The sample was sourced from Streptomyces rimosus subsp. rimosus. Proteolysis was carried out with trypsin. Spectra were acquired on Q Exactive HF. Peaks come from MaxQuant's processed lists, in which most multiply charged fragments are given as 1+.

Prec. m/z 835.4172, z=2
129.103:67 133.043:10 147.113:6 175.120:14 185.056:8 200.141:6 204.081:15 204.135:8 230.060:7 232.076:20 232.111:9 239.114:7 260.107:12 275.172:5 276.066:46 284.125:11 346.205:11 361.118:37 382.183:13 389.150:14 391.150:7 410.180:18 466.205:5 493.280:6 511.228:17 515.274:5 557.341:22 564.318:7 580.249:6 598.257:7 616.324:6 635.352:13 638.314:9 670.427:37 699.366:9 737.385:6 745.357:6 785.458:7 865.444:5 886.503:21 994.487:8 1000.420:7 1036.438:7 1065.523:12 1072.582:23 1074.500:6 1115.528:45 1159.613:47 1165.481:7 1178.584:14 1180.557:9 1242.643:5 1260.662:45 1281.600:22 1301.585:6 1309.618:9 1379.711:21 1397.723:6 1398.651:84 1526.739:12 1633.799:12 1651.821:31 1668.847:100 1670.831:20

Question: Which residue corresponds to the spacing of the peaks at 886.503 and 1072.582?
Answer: The peaks are 186.079 apart, matching tryptophan (W) with residue mass 186.079.

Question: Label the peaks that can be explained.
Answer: [(175.120, "y1"), (557.341, "y5"), (670.427, "y6"), (785.458, "y7"), (886.503, "y8"), (1072.582, "y9"), (1159.613, "y10"), (1260.662, "y11"), (1397.723, "y12"), (699.366, "y12(2+)"), (410.180, "b4"), (511.228, "b5"), (598.257, "b6"), (1000.420, "b9"), (1242.643, "y11-H2O"), (1379.711, "y12-H2O"), (580.249, "b6-H2O"), (382.183, "a4")]

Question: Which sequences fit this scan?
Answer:
1. SGQHTSWTDLPLTAR | confident, 99%